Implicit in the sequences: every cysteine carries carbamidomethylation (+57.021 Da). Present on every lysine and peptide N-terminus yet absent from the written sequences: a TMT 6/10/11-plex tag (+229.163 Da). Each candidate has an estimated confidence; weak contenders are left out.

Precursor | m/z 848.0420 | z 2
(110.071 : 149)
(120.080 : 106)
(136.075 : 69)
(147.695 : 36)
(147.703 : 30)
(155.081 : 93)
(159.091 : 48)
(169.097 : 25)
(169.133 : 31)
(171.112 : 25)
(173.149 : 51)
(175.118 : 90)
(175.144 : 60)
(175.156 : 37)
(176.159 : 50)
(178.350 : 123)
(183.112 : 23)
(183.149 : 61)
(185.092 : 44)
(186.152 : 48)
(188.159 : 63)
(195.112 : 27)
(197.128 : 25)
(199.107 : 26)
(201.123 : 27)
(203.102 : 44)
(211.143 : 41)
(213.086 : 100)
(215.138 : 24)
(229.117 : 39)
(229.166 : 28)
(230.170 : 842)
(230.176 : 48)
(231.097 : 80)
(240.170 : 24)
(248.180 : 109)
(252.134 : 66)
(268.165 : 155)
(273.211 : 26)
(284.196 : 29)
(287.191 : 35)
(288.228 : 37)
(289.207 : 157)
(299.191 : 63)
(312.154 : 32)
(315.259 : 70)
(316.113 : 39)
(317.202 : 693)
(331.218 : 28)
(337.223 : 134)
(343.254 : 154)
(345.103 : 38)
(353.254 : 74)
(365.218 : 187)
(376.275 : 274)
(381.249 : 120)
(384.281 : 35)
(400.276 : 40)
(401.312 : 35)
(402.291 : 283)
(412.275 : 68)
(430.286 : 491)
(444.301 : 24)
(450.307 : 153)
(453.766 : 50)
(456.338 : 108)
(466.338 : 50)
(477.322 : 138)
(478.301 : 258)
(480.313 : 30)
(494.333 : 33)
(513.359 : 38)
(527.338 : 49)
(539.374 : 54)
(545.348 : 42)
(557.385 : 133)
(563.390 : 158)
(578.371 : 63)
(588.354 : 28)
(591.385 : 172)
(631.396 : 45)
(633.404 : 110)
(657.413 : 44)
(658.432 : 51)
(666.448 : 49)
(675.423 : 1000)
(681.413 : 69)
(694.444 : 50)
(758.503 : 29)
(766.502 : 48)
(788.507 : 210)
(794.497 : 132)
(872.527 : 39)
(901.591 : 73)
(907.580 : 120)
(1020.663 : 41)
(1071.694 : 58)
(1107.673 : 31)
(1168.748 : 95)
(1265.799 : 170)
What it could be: {"SLPPGLLLPTTK": "99%"}
Precursor error: -3.1 ppm | Matched intensity: 65% | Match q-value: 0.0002 | Taxon: Mus musculus | Observed mass: 1694.069 Da
Interpreted peaks: 376.275 = y1, 477.322 = y2, 578.371 = y3, 675.423 = y4, 788.507 = y5, 901.591 = y6, 1071.694 = y8, 1168.748 = y9, 1265.799 = y10, 633.404 = y10++, 317.202 = b1, 430.286 = b2, 527.338 = b3, 681.413 = b5, 794.497 = b6, 907.580 = b7, 1020.663 = b8, 657.413 = y4-H2O, 412.275 = b2-H2O, 289.207 = a1, 402.291 = a2, 766.502 = a6, 155.081 = PG internal, 171.112 = GL internal, 183.149 = LP-CO internal, 185.092 = TT-H2O internal, 195.112 = PP internal, 199.107 = PT internal, 203.102 = TT internal, 211.143 = LP internal, 252.134 = PPG internal, 268.165 = PGL internal, 284.196 = GLL internal, 365.218 = LPPG internal, 381.249 = PGLL internal, 478.301 = PPGLL internal, 494.333 = PGLLL internal, 591.385 = PPGLLL internal, 230.170 = tag ion

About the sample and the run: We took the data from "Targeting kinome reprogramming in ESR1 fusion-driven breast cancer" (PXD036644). The study's record names Homo sapiens and Mus musculus. Experimental condition: material: patient-derived xenograft tumor; clinical group: ER-positive breast cancer; fraction: 05. Digestion: trypsin. Mass spectrometer: LTQ Orbitrap. Fragmentation method: HCD.